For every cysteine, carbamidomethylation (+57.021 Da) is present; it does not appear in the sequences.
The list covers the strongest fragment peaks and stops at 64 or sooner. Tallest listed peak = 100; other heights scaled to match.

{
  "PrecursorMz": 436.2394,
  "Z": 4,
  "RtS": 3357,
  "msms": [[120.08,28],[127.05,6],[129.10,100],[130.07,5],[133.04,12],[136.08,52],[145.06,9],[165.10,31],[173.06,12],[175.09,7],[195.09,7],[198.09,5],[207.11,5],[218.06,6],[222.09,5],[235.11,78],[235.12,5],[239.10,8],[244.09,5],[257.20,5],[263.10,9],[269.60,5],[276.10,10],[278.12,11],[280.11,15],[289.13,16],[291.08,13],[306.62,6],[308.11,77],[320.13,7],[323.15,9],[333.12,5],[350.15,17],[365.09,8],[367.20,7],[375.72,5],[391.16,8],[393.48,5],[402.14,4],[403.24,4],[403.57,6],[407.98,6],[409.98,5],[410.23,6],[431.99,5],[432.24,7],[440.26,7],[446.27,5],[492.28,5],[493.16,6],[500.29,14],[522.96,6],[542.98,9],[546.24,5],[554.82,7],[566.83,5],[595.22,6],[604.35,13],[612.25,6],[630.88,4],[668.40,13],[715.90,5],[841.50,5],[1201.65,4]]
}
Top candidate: DGAYKVTRGLWKKYG [secure]
Chemical formula: C81H124N22O21
Mass error: -1.5 ppm
Taxon: Trichoplusia ni
Measured neutral mass: 1740.928 Da
Peak annotations: 239.10 is y2; 367.20 is y3; 554.82 is y9^2+; 604.35 is y10^2+; 403.24 is y10^3+; 668.40 is y11^2+; 500.29 is y12^3+; 542.98 is y14^3+; 173.06 is b2; 244.09 is b3; 145.06 is a2; 136.08 is Y immonium; 403.57 is y10^3+ 13C

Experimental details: Species of origin: Trichoplusia ni. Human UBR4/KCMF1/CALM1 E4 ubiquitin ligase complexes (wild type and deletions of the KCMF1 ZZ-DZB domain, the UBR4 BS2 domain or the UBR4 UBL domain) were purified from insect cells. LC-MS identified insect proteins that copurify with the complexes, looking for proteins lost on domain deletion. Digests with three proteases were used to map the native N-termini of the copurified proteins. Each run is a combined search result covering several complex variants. Conditions of this sample: strain: High Five cells; material: purified recombinant human UBR4/KCMF1/CALM1 complex with copurified insect proteins; extract: HisTrap affinity and size-exclusion purification. The protease used was Asp-N. Instrument used: Orbitrap Exploris 480. Fragmentation used: HCD.